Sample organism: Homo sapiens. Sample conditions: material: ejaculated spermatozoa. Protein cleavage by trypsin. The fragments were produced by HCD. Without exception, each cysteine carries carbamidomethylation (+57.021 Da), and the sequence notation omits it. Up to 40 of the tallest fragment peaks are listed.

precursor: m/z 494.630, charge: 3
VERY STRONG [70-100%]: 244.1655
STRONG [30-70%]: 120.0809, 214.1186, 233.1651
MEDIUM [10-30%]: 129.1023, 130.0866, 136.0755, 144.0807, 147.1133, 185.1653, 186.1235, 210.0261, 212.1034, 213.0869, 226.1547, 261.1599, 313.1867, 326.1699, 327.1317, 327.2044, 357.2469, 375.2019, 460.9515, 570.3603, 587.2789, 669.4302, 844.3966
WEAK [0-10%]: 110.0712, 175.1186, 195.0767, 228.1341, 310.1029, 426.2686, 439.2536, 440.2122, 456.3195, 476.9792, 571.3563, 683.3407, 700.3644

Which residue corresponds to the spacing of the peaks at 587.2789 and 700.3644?
The interval measures 113.0855 and matches leucine or isoleucine (L/I), residue mass 113.0841.

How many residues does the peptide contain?
It has 13 residues.

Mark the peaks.
120.0809,immonium F
129.1023,y(1)-H2O
130.0866,y(1)-NH3
147.1133,y(1)
186.1235,internal VN-CO
212.1034,internal NP
213.0869,internal PD
214.1186,internal VN
226.1547,y(2)-H2O
228.1341,internal IN
233.1651,a(2)
244.1655,y(2)
261.1599,b(2)
313.1867,internal VNV
326.1699,internal PDL
327.1317,internal NPD
327.2044,internal LVN
357.2469,y(3)
375.2019,b(3)
426.2686,internal LVNV
439.2536,internal PDLL
440.2122,internal INPD
456.3195,y(4)
570.3603,y(5)
587.2789,b(5)
669.4302,y(6)
683.3407,b(6)-NH3
700.3644,b(6)

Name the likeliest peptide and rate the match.
FINPDLLVNVLPK [0.99]

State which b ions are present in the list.
b2, b3, b5 and b6.